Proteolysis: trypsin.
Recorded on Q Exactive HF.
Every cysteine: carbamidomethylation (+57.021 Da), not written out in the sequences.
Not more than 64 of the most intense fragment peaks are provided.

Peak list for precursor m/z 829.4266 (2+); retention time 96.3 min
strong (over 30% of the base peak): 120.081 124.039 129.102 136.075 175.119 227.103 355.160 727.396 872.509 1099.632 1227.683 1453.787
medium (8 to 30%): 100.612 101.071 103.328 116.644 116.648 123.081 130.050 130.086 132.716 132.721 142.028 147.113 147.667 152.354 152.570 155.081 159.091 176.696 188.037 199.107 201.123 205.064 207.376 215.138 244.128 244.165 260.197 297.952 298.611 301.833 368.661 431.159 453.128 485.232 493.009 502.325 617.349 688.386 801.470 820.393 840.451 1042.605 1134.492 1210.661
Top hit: GM[+15.9949]PEQGGIALADELLK, confident, 99%
Mods: oxidation on M2 | Elemental formula: C71H120N18O25S | Precursor error: -0.4 ppm | Matched intensity: 47% | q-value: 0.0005 | Neutral mass: 1656.839 Da | Residues the ladder does not order: G1-M2, P3-E4, G7-I8, E13-L14
Assignments:
727.396: y14++
1099.632: y11
872.509: y8
1453.787: y14
355.160: int. PEQ
129.102: y1-H2O
1227.683: y12
688.386: y6
1210.661: y12-NH3
147.113: y1
801.470: y7
101.071: Q immonium
1042.605: y10
205.064: b2
260.197: y2
502.325: y4
130.086: y1-NH3
431.159: b4
617.349: y5